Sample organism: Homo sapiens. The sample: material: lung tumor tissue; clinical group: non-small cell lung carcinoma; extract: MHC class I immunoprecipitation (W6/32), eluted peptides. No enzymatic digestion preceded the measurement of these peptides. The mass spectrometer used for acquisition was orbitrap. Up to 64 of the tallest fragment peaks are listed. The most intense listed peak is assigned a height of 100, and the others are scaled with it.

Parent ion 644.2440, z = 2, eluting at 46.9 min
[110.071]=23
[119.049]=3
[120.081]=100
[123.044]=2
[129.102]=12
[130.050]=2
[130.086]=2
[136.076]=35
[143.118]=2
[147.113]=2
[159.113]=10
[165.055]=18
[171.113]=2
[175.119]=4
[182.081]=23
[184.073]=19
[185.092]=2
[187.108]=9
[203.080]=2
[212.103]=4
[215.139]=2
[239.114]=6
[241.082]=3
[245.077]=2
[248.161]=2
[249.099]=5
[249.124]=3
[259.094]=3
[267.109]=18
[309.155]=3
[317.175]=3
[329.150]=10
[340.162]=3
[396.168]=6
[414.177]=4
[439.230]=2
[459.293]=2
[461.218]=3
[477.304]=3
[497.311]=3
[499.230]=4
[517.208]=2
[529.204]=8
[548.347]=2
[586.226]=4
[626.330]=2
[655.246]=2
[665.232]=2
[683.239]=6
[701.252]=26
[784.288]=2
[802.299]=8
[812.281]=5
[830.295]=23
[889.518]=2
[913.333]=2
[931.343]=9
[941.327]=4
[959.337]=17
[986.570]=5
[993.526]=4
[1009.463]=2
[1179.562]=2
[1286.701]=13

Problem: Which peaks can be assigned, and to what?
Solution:
m/z 182.081: y1
m/z 329.150: y2
m/z 267.109: b2
m/z 414.177: b3
m/z 529.204: b4
m/z 586.226: b5
m/z 701.252: b6
m/z 830.295: b7
m/z 959.337: b8
m/z 249.099: b2-H2O
m/z 396.168: b3-H2O
m/z 683.239: b6-H2O
m/z 812.281: b7-H2O
m/z 941.327: b8-H2O
m/z 239.114: a2
m/z 802.299: a7
m/z 931.343: a8
m/z 241.082: EE-H2O internal
m/z 245.077: DE internal
m/z 259.094: EE internal
m/z 110.071: Imm-H
m/z 120.081: Imm-F
m/z 136.076: Imm-Y

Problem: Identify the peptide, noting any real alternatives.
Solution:
1. HEFDGDEEFY, high

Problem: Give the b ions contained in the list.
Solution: b2, b3, b4, b5, b6, b7 and b8.

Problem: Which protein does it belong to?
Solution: HLA class II histocompatibility antigen, DQ alpha 2 chain (HLA-DQA2, P01906), residues 50 to 59.

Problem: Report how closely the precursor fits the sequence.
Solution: That is an error of +0.5 ppm, since the calculated m/z is 644.2437.

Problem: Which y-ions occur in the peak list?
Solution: y1 and y2.